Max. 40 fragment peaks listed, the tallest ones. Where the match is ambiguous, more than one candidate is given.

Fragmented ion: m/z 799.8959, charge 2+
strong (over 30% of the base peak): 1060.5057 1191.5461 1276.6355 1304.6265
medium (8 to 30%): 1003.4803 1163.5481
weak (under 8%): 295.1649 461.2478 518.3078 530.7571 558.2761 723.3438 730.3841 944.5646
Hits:
#1 ITFRPDSADGMLLY (90%)
Mods: none
Molecular formula: C72H111N17O22S
Intensity explained: 97%
Bonds covered: 6 of 13
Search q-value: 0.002
Species: Homo sapiens
Measured neutral mass: 1597.777 Da
Residues the ladder does not order: I1-R4, P5-D6, S7-D9, L13-Y14
Peak annotations:
1191.5461  b11
1304.6265  b12
1060.5057  b10
1276.6355  a12
1163.5481  a11
1003.4803  b9
730.3841  b6
530.7571  b10^2
295.1649  y2
518.3078  b4

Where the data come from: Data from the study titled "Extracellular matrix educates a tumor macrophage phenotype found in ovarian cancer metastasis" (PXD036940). Taxonomy: Homo sapiens. Conditions of this sample: clinical group: ovarian cancer metastasis; extract: ECM enrichment, urea solubilization, trypsin digest. The protease used was trypsin. Instrument = Q Exactive.